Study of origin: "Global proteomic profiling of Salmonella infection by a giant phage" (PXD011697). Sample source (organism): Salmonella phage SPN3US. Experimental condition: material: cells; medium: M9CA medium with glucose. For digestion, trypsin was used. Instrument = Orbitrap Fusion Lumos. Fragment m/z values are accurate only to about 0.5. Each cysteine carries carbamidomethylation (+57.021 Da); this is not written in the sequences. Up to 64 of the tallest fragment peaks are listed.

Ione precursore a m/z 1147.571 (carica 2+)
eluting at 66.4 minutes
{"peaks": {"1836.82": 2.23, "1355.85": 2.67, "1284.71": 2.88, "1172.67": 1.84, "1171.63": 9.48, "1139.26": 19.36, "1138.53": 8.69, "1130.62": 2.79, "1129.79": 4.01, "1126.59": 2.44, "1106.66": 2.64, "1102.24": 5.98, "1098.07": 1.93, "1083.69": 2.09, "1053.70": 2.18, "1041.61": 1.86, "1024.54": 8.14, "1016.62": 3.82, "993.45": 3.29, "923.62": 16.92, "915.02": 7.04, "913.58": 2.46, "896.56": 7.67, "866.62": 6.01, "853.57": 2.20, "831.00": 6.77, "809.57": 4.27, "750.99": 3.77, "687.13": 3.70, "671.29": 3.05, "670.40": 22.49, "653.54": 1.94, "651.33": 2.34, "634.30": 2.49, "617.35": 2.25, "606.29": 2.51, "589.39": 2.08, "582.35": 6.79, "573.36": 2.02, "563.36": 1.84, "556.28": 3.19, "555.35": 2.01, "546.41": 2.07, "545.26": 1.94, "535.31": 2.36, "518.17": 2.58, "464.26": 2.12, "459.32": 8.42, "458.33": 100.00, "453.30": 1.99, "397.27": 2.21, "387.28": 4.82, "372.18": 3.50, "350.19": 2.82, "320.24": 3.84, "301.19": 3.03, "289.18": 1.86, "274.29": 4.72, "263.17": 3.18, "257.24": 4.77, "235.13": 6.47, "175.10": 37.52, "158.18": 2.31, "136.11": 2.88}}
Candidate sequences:
#1 VYGENACQALFQSRPDAIVR - 0.99
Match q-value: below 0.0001
Peak labels:
ion	m/z
imm Y	136.11
y1-NH3+	158.18
y1+	175.10
a2+	235.13
y2-NH3+	257.24
b2+	263.17
y2+	274.29
b3+	320.24
y3+	387.28
y4+	458.33
y4+ M+1	459.32
a5+	535.31
b5-H2O+	545.26
y5-H2O+	555.35
y5-NH3+	556.28
b5+	563.36
y5+	573.36
a6+	606.29
b6-NH3+	617.35
b6+	634.30
y11++	651.33
y6+	670.40
y6+ M+1	671.29
y12++	687.13
y13++	750.99
y7-NH3+	809.57
y14++	831.00
y15++	866.62
y8-NH3+	896.56
y8+	913.58
y16++	923.62
b9+	993.45
y18++	1016.62
y9-NH3+	1024.54
y9+	1041.61
precursor-H2O++	1138.53
y10-NH3+	1171.63
y10-NH3+ M+1	1172.67
y11-NH3+	1284.71
y12-NH3+	1355.85
b16+	1836.82